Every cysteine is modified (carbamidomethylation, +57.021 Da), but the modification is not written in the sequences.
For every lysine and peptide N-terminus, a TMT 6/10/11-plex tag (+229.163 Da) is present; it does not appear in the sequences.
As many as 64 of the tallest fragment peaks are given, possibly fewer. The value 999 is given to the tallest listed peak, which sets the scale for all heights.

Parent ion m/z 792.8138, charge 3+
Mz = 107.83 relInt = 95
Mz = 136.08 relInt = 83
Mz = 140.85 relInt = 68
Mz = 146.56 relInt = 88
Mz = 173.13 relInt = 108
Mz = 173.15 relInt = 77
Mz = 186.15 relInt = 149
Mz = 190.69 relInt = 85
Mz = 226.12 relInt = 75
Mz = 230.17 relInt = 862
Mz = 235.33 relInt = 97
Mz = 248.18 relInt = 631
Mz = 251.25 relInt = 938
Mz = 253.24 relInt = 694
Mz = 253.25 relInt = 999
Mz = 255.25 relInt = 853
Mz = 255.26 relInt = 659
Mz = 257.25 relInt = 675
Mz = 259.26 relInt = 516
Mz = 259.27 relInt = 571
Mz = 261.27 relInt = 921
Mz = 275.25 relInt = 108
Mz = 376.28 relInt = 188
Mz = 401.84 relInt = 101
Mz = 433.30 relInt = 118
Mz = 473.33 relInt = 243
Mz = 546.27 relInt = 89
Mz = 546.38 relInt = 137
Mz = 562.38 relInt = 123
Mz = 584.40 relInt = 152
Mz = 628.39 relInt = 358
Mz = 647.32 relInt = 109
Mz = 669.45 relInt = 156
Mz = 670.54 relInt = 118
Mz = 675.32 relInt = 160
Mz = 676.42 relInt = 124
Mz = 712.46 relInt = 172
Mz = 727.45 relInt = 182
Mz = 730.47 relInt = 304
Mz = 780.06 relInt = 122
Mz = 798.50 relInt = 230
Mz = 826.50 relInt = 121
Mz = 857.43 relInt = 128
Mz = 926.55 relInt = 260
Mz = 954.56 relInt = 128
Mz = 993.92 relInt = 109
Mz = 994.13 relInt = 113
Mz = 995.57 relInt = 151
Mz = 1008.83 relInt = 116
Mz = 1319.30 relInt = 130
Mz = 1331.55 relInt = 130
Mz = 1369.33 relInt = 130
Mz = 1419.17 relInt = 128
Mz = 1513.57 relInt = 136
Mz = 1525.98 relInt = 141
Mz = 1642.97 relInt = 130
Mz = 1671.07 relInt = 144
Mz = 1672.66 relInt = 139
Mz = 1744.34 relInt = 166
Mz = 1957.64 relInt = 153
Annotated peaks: 376.28 [y1 +K] | 473.33 [y2 +P] | 669.45 [y4 +PV] | 798.50 [y5 +E] | 584.40 [b4] | 712.46 [b5 +Q] | 826.50 [b6 +N] | 954.56 [b7 +Q] | 230.17 [whole tag]
Assignment: IGAIQNQIIVPTTEPVPK [90%]
Mods: only the fixed ones; Precursor mass error: +0.1 ppm; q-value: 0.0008; Order not shown by the fragments: I1-I4, I8-T13, P15-V16

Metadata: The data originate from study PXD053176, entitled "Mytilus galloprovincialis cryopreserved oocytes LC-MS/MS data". Source species: Mytilus galloprovincialis. The sample: material: oocytes; multiplexed conditions: seawater control, DMSO 1.5 M, ethylene glycol 1.5 M, each cryoprotectant with flash freezing or monitored slow freezing; fraction: 6. Digestion was done with trypsin. Measurements were performed with LTQ Orbitrap Elite as the instrument.